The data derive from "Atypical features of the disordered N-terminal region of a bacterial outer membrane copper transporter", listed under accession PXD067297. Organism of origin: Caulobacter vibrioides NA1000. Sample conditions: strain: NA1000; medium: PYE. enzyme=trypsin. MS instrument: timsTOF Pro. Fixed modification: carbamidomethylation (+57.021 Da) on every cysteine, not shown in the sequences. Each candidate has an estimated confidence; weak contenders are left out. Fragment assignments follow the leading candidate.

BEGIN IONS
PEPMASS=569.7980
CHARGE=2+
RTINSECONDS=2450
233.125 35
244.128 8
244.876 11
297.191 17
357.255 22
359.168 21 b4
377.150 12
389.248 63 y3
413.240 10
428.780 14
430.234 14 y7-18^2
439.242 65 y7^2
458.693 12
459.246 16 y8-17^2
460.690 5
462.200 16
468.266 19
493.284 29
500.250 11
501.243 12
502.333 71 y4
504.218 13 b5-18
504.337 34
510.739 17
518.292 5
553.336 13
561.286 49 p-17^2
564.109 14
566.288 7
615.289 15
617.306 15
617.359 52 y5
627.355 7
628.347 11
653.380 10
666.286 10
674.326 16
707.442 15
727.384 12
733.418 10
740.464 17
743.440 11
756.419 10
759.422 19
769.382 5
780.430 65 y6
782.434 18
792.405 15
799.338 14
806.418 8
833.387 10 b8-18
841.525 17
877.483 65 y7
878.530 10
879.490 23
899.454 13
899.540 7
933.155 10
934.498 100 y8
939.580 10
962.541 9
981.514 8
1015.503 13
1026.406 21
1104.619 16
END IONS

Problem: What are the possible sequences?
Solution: GFGPYDLTIR [99%]

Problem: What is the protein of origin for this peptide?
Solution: Choline dehydrogenase (CCNA_02725, A0A0H3CBD0), residues 183 to 192.

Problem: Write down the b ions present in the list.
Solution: b4.

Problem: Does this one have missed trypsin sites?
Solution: Count: 0.

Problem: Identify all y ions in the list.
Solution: y3, y4, y5, y6, y7 and y8.